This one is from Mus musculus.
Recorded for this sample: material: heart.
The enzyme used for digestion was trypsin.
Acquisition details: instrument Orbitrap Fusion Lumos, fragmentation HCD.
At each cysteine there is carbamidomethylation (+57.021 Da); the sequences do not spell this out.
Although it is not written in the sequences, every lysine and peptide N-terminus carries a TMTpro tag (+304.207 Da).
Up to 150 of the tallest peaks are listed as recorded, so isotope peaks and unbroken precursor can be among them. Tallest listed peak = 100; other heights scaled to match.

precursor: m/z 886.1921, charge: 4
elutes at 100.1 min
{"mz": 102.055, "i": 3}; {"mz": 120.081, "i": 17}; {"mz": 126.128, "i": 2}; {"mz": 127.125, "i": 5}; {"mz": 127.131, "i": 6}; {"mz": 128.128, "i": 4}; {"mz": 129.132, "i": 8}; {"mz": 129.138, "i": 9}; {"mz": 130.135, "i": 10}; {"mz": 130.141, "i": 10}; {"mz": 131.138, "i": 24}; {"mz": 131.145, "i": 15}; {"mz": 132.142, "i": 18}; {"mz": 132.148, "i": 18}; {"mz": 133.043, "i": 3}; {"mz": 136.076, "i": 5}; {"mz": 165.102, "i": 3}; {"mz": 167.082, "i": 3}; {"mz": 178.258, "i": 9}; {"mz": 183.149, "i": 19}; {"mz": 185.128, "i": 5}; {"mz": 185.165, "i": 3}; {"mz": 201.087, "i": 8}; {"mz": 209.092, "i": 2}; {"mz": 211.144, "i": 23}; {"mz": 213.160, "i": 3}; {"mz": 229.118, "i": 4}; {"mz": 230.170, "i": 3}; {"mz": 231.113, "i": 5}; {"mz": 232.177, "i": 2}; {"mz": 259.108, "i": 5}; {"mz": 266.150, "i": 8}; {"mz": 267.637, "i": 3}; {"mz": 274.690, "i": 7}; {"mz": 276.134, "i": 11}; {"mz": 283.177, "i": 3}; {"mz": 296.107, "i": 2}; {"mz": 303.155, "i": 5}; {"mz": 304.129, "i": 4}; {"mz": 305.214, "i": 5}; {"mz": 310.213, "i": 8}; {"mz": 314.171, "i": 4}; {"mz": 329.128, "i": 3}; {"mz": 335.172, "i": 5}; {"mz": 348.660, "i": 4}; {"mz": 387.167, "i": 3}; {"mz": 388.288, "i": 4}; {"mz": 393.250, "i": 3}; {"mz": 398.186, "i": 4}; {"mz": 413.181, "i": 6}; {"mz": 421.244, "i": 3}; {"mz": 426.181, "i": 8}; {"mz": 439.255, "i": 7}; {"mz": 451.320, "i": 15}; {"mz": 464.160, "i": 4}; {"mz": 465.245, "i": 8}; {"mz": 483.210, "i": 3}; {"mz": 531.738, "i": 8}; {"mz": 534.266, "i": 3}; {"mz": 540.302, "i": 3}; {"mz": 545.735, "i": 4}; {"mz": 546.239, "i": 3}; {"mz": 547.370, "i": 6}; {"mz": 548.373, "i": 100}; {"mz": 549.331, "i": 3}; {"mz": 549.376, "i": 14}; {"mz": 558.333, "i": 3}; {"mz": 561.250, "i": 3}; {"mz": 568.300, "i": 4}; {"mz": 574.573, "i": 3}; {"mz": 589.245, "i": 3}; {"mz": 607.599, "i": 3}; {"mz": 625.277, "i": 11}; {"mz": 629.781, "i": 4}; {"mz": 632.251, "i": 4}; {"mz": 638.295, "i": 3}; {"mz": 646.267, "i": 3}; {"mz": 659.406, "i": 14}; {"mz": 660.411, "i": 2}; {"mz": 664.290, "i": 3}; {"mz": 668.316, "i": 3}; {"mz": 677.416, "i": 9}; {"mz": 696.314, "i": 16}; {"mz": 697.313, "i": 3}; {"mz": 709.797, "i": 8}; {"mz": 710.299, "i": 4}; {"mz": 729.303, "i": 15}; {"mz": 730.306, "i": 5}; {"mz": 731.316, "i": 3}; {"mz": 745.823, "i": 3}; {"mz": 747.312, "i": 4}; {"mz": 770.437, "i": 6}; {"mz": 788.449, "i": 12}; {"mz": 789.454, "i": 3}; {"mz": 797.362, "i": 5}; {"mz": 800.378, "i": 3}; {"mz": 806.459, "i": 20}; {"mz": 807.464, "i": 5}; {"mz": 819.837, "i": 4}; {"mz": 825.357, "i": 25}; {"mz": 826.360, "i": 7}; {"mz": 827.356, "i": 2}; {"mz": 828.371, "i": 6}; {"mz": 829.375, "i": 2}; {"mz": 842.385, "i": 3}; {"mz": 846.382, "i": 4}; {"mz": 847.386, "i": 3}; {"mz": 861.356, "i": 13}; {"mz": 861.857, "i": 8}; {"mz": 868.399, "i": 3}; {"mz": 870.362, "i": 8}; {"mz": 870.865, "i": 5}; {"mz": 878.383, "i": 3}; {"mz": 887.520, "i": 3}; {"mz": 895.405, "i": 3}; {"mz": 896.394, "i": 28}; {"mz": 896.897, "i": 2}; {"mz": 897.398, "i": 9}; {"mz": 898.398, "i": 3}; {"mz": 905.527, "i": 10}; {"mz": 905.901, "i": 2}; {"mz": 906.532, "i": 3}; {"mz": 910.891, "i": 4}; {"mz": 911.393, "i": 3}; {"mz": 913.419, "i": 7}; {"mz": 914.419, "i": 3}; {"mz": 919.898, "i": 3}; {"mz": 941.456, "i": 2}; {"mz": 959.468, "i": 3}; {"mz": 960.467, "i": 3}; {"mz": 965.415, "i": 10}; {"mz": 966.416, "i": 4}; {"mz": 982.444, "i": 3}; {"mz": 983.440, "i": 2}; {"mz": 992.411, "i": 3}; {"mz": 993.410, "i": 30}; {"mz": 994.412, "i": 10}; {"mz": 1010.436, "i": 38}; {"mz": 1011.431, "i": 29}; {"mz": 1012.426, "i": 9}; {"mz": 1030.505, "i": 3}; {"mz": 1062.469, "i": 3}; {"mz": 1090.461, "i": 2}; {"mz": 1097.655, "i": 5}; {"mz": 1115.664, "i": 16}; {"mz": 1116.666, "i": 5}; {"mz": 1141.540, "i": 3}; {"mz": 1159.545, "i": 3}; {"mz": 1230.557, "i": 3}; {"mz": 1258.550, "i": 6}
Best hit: CCAEAN[Ammonia-loss]PPACYGTVLAEFQPLVEEPK
Posterior probability: 45%
Measured neutral mass: 3540.739 Da
Explained peaks: 102.055 imm. E | 120.081 imm. F | 126.128 reporter ion | 127.125 reporter ion | 127.131 reporter ion | 128.128 reporter ion | 129.132 reporter ion | 129.138 reporter ion | 130.135 reporter ion | 130.141 reporter ion | 131.138 reporter ion | 131.145 reporter ion | 132.142 reporter ion | 132.148 reporter ion | 133.043 imm. C(cam) | 136.076 imm. Y | 183.149 int(PL-CO) | 185.128 int(LA) | 185.165 int(VL-CO) | 201.087 int(AE) | 211.144 int(PL) | 213.160 int(VL) | 229.118 int(VE) | 266.150 int(PPA) | 274.690 y2^2+ | 276.134 int(FQ) | 305.214 intact tag | 310.213 int(PLV) | 314.171 int(LAE) | 329.128 int(PAC) | 426.181 int(PPAC) | 439.255 int(PLVE) | 451.320 y1 | 465.245 b1 | 548.373 y2 | 549.331 y7-H2O^2+ | 549.376 y2 iso1 | 558.333 y7^2+ | 568.300 int(PLVEE) | 589.245 int(PPACY) | 625.277 b2 | 646.267 int(PPACYG) | 659.406 y3-H2O | 660.411 y3-H2O iso1 | 668.316 a3 | 677.416 y3 | 696.314 b3 | 697.313 b3 iso1 | 788.449 y4-H2O | 789.454 y4-H2O iso1 | 797.362 a4 | 806.459 y4 | 807.464 y4 iso1 | 825.357 b4 | 826.360 b4 iso1 | 827.356 b4 iso2 | 868.399 a5 | 878.383 b5-H2O | 896.394 b5 | 897.398 b5 iso1 | 898.398 b5 iso2 | 905.527 y5 | 906.532 y5 iso1 | 965.415 a6 | 966.416 a6 iso1 | 993.410 b6 | 994.412 b6 iso1 | 1062.469 a7 | 1090.461 b7 | 1097.655 y7-H2O | 1115.664 y7 | 1116.666 y7 iso1 | 1230.557 a9 | 1258.550 b9